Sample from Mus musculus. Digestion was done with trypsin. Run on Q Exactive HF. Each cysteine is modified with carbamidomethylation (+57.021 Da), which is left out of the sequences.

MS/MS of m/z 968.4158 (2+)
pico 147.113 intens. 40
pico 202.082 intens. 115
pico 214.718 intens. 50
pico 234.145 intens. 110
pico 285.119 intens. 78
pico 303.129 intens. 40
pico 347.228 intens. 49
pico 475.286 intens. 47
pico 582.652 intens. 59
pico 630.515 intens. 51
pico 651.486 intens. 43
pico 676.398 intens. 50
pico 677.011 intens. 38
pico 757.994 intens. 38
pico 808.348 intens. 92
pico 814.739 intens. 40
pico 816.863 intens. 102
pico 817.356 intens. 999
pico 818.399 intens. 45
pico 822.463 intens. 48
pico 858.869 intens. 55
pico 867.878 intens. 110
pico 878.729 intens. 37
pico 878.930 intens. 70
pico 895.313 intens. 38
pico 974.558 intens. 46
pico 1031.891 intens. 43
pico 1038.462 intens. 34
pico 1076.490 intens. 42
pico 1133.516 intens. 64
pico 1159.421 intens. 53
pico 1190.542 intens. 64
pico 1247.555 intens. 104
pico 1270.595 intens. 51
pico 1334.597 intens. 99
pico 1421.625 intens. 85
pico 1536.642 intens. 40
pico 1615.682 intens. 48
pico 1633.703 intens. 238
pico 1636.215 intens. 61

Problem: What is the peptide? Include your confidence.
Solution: NSTPN[Deamidated]SSGGGGGGSGGNDQLSK
Reliability: 0.99

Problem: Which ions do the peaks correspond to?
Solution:
147.113 y1
234.145 y2
347.228 y3
475.286 y4
818.399 y8
1076.490 y12
1133.516 y13
1190.542 y14
1247.555 y15
1334.597 y16
1421.625 y17
1536.642 y18
1633.703 y19
817.356 y19^2
867.878 y20^2
202.082 b2
303.129 b3
1615.682 y19-18
808.348 y19-18^2
858.869 y20-18^2
285.119 b3-18

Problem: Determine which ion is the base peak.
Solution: m/z 817.356 is y19^2: the last 19 residues (PNSSGGGGGGSGGNDQLSK), charge 2+.

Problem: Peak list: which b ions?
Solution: b2 and b3.